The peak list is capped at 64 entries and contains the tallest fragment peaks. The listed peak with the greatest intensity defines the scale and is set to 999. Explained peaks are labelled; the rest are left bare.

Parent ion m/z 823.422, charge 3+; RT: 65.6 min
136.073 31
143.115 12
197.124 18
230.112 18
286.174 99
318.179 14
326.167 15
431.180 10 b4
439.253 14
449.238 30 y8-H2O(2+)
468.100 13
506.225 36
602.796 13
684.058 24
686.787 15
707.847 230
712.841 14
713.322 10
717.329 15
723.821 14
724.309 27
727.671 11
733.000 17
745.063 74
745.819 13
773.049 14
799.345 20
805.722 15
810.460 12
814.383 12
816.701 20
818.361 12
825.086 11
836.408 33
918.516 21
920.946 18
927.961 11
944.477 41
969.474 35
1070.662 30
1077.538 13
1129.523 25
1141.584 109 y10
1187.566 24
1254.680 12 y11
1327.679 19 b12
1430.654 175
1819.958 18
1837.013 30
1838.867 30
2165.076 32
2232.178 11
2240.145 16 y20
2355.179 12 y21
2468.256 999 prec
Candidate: LDDSIAQDDLKLPEIAENDVVR
Match confidence: 60%

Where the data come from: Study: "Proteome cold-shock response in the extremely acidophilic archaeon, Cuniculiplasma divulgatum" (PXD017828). Derived from Cuniculiplasma divulgatum. The sample: strain: S5 (JCM 30642T); material: cells; medium: modified DSMZ medium 88. The enzyme used for digestion was trypsin.